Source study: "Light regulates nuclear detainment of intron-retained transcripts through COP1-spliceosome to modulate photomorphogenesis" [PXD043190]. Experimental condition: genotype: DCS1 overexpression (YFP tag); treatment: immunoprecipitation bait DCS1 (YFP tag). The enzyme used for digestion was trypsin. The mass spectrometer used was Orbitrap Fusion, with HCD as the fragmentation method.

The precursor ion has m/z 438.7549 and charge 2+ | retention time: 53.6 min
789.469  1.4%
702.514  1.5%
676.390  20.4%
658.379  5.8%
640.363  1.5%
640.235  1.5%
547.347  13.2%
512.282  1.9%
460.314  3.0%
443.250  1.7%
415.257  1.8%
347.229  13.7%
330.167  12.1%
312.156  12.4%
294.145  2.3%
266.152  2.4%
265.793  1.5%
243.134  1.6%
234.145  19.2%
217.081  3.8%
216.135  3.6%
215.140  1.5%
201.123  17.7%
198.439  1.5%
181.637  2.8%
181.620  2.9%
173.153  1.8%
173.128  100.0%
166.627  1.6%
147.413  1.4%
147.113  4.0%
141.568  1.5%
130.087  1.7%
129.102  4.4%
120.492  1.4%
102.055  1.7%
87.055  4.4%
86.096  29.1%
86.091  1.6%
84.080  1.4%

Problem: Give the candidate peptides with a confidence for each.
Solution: SLESIISK (prob. 99%)

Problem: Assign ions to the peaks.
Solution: 84.08: imm(K-NH3), 86.10: imm(L/I), 102.06: imm(E), 129.10: y1-H2O, 130.09: y1-NH3, 147.11: y1, 173.13: a2, 201.12: b2, 215.14: internal-LE-CO, 216.14: y2-H2O, 217.08: internal-ES, 234.15: y2, 243.13: internal-LE, 312.16: b3-H2O, 330.17: b3, 347.23: y3, 443.25: internal-LESI, 460.31: y4, 547.35: y5, 658.38: y6-H2O, 676.39: y6, 789.47: y7

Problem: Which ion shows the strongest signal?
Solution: What appears at m/z 173.128 is a2, namely the first 2 residues (SL), charge 1+, minus CO.

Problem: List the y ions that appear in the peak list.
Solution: y1, y2, y3, y4, y5, y6 and y7.

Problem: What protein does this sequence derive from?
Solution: Histidine biosynthesis bifunctional protein hisIE, chloroplastic (HISN2, O82768), residues 178 to 185 (not unique: other genes encoding it, 4).

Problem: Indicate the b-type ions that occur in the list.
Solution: b2 and b3.